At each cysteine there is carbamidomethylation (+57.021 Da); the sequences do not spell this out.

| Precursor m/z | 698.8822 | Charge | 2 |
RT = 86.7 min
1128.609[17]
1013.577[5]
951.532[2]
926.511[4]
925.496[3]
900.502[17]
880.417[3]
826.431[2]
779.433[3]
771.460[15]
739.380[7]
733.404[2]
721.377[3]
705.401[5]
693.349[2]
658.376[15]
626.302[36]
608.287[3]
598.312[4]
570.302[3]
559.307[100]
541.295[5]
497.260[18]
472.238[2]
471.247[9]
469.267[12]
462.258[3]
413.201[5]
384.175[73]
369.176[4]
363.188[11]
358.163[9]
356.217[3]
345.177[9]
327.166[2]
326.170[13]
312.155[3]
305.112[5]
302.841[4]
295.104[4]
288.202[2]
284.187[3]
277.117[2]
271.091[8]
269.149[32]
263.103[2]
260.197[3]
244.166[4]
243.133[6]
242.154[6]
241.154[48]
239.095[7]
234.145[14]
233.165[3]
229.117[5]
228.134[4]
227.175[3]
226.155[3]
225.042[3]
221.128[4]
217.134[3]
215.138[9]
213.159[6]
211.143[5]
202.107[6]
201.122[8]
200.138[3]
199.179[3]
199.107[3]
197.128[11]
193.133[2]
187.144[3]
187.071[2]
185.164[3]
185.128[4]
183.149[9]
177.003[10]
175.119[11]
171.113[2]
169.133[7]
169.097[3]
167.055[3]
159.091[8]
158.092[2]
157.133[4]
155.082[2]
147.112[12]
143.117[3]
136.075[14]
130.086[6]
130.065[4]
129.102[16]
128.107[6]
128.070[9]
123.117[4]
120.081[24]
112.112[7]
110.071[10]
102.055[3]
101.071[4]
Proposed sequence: (+26.02)-IEDLELVPVESK
Probability correct: 90%
Close rivals: none
Error: +0.1 ppm
Bonds covered: 10 of 11
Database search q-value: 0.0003
Neutral mass: 1395.750 Da
Order not fixed by the main ion series: I1-E2
Peak labels: [(147.112, "y1+"), (234.145, "y2+"), (363.188, "y3+"), (462.258, "y4+"), (559.307, "y5+"), (658.376, "y6+"), (771.460, "y7+"), (900.502, "y8+"), (1013.577, "y9+"), (1128.609, "y10+"), (269.149, "b2+"), (384.175, "b3+"), (497.260, "b4+"), (626.302, "b5+"), (739.380, "b6+"), (129.102, "y1-H2O+"), (130.086, "y1-NH3+"), (345.177, "y3-H2O+"), (541.295, "y5-H2O+"), (608.287, "b5-H2O+"), (721.377, "b6-H2O+"), (112.112, "a1+"), (241.154, "a2+"), (469.267, "a4+"), (169.133, "VP-CO internal"), (185.164, "LV-CO internal"), (197.128, "VP internal"), (201.122, "DL-CO internal"), (213.159, "LV internal"), (215.138, "LE-CO internal"), (229.117, "DL internal"), (243.133, "LE internal"), (326.170, "PVE internal"), (356.217, "LEL internal"), (413.201, "PVES internal"), (471.247, "DLEL internal"), (102.055, "imm E")]

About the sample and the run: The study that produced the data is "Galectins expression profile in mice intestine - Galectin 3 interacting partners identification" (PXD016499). Derived from Mus musculus. The sample: strain: C57BL/6; material: jejunum enterocytes. Digestion enzyme: trypsin. Fragmentation was carried out by HCD.